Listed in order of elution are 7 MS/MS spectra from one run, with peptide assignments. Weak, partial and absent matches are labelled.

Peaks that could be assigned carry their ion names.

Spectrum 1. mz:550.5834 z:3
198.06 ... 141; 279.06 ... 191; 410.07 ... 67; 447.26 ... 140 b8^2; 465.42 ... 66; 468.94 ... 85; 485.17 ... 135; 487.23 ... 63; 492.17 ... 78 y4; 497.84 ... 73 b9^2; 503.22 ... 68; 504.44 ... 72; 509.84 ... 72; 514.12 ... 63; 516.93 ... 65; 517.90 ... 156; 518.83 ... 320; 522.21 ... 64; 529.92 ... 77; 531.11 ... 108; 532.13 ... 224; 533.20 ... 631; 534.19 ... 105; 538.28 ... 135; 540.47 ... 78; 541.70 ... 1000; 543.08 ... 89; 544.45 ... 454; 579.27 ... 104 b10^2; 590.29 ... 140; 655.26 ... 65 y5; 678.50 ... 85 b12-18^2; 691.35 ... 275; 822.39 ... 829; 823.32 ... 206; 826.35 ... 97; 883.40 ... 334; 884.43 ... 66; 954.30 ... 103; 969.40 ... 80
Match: KQADTDAYTYSEEK at M+1 [40%]

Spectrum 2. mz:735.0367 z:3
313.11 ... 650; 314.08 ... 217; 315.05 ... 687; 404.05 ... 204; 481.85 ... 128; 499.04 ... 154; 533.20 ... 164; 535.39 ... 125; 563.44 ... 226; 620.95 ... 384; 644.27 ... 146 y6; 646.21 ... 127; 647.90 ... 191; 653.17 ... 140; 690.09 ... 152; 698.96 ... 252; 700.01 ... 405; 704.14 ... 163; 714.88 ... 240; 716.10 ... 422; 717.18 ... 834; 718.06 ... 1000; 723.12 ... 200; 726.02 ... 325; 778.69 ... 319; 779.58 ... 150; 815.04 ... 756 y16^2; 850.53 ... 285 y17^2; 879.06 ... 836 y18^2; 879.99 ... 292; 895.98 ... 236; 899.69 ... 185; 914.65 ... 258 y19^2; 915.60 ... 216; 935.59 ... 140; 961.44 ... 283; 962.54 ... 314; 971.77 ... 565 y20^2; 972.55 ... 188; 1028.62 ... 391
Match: FLNAGAFGTGTDGHVLPAEATR at M+1 [80%]

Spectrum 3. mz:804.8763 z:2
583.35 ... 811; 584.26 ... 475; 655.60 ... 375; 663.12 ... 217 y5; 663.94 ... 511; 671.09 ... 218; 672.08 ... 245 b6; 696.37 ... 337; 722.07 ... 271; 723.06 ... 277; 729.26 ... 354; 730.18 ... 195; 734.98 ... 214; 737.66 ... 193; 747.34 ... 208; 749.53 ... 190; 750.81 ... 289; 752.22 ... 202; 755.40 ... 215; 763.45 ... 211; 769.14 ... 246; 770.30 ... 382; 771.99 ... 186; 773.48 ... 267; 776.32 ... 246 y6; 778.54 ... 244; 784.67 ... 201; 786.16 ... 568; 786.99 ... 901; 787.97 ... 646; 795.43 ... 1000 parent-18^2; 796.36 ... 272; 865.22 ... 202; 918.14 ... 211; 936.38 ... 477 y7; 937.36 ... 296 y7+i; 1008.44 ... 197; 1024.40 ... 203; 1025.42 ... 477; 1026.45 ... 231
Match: IENDSIC(+57.02)IEDLMR at M+1 [40%]

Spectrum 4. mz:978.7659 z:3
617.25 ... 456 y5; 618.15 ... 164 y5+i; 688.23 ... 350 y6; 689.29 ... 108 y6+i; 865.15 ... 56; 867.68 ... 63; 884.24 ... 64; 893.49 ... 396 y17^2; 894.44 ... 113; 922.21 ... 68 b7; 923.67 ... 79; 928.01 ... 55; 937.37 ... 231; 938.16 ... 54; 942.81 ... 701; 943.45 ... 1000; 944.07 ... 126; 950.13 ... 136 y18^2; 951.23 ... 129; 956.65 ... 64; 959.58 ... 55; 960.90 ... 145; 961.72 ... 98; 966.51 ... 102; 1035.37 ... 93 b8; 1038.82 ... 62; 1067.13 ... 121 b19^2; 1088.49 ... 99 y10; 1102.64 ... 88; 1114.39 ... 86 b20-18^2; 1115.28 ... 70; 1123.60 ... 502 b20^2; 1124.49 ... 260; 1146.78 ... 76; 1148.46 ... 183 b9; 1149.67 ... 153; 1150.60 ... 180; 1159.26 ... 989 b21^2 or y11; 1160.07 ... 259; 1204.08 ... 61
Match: DTHFEEYIIGPDDELADDGLAPDEEK at M+1 [90%]
Calculated monoisotopic mass: 2932.2774 Da

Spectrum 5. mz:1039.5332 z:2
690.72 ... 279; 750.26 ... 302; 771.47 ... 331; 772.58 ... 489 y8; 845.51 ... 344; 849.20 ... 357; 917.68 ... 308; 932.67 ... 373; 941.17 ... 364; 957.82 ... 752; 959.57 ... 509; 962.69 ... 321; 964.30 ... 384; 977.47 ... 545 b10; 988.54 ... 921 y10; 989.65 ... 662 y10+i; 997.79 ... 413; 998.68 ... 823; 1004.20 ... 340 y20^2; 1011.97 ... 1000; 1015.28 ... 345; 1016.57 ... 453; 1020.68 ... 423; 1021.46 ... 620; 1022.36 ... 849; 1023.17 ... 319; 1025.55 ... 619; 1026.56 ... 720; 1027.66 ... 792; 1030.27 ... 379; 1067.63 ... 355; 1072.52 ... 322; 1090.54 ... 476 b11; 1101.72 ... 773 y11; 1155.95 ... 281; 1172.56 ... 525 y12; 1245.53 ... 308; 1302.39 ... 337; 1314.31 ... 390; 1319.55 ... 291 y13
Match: ALSLSDGDFAITDAN(+0.98)GAVVLK [75%]

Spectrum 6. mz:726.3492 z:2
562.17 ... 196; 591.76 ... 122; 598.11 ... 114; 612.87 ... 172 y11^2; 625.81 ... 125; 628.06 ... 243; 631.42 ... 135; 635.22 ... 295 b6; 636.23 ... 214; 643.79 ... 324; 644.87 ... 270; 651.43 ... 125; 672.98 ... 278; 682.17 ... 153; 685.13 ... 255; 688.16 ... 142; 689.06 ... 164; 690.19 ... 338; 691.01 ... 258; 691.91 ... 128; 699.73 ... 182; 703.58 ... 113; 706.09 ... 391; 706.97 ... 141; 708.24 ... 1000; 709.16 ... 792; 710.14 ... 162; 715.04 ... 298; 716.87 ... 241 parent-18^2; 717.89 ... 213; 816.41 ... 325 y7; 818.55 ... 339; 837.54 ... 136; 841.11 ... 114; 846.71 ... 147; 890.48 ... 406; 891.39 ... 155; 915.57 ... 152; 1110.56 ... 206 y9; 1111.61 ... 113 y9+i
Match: EPGGFFPFGWGPR at M+1 [20%] or DPGAFFPFGWGPR at M+1 [10%]
More than one peptide fits the precursor and some of the fragments.

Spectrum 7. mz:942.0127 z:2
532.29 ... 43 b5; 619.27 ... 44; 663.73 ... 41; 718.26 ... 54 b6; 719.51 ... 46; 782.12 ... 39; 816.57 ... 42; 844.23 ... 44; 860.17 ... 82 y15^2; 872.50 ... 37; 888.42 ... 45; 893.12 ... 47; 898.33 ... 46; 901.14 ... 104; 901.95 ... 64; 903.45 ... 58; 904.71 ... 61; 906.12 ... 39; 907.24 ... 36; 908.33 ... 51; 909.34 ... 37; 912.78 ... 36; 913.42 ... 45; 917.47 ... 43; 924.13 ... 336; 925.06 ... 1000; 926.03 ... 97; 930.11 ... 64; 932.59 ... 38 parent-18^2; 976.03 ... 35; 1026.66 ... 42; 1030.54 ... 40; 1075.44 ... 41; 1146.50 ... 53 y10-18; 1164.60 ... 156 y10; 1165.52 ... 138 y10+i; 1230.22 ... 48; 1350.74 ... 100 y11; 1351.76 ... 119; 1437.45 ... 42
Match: YVAVVWPDIPSFVVYK at M+1 [70%]

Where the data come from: Only two runs are present: one labelled as a control and one labelled 'PDSSalt', probably a salt treatment or a different sample type. The peptides result from digestion with trypsin. How were the ions fragmented? By CID. The fragment scans are low resolution (about ±0.5 m/z).